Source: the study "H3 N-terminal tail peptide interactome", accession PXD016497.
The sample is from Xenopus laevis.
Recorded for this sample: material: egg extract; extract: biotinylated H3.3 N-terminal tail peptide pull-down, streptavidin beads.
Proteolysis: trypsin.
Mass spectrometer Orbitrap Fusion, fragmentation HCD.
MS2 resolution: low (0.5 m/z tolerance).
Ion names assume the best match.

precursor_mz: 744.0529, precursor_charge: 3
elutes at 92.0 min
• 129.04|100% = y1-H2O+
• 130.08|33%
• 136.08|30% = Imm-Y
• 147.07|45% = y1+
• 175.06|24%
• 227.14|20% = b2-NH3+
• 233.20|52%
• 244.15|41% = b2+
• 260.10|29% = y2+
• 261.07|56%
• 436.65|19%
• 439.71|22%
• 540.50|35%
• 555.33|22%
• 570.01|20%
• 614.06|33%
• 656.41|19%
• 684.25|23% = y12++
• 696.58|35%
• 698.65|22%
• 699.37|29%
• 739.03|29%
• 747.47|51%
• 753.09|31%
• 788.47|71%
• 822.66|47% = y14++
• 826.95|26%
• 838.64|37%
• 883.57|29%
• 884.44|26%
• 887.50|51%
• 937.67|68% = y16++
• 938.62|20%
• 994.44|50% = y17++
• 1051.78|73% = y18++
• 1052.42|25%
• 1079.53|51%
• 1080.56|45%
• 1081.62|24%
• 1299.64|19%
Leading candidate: KDLTEYLSRFGEVLDCTIK - 90%
Bond coverage: 7 of 18
Measured neutral mass: 2229.137 Da
Residues the ladder does not order: T4-E5, Y6-L7, S8-T17